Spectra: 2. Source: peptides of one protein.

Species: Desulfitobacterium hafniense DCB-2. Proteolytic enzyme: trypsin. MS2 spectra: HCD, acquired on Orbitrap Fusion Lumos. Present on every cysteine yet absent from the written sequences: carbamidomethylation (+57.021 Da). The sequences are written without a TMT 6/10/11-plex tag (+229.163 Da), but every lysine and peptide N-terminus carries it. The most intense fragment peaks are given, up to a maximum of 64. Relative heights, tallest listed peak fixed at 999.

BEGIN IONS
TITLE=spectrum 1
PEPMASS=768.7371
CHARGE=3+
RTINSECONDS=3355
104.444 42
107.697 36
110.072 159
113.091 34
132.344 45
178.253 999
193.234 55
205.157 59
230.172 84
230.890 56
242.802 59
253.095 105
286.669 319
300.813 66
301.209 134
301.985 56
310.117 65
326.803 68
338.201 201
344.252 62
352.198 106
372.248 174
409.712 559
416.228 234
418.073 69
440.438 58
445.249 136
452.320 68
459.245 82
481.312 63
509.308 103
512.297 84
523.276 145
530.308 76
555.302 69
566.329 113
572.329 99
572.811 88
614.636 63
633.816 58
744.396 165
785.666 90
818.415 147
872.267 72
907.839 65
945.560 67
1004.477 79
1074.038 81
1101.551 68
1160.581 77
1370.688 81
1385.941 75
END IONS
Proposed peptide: AAHGHDVAGVFTQPDRPSGR - near certain
Marked peaks:
409.712	b_6^2+
286.669	y_5^2+
416.228	y_4
372.248	b_2
110.072	H immonium
818.415	b_6
523.276	b_9^2+
301.209	b_1
566.329	b_4
352.198	b_5^2+
253.095	HD internal
509.308	b_3
572.329	y_5
572.811	b_10^2+
230.172	cleaved tag
459.245	b_7^2+
1370.688	y_13-NH3
1160.581	y_10
555.302	y_5-NH3
310.117	GHD internal
481.312	a_3
344.252	a_2

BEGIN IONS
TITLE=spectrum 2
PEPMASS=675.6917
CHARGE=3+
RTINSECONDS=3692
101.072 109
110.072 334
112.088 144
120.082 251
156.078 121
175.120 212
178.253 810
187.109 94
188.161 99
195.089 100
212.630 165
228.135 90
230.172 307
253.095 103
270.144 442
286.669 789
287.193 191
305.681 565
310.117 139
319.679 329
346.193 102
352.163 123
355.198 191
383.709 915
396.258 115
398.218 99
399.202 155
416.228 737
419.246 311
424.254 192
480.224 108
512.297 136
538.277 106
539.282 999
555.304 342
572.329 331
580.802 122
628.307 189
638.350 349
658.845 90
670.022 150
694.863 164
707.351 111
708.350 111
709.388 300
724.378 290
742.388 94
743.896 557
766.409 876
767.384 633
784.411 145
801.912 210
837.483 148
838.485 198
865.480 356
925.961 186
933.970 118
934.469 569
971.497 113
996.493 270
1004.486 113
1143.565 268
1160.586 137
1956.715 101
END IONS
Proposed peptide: GHDVAGVFTQPDRPSGR - near certain
Marked peaks:
539.282	b_3
383.709	b_6^2+
766.409	b_6
286.669	y_5^2+
416.228	y_4
767.384	y_7-NH3
743.896	y_14^2+
270.144	b_3^2+
865.480	b_7
638.350	b_4
555.304	y_5-NH3
110.072	H immonium
572.329	y_5
319.679	b_4^2+
230.172	cleaved tag
709.388	b_5
996.493	y_9-NH3
1143.565	y_10-NH3
120.082	F immonium
175.120	y_1
424.254	b_2
355.198	b_5^2+
287.193	b_1
212.630	b_2^2+
399.202	y_4-NH3
670.022	parent-NH3^3+
837.483	a_7
784.411	y_7
112.088	R-NH3 immonium
1160.586	y_10
352.163	HDV internal
580.802	y_10^2+
396.258	a_2
101.072	Q immonium
253.095	HD internal
346.193	b_5-H2O^2+
398.218	y_4-H2O
228.135	VAG internal
658.845	y_12^2+

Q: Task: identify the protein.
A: Methionyl-tRNA formyltransferase (fmt, B8FS80).

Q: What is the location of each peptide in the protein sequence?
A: AAHGHDVAGVFTQPDRPSGR (20-39), GHDVAGVFTQPDRPSGR (23-39).

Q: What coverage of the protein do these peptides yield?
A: A total of 20 of 320 residues (6%).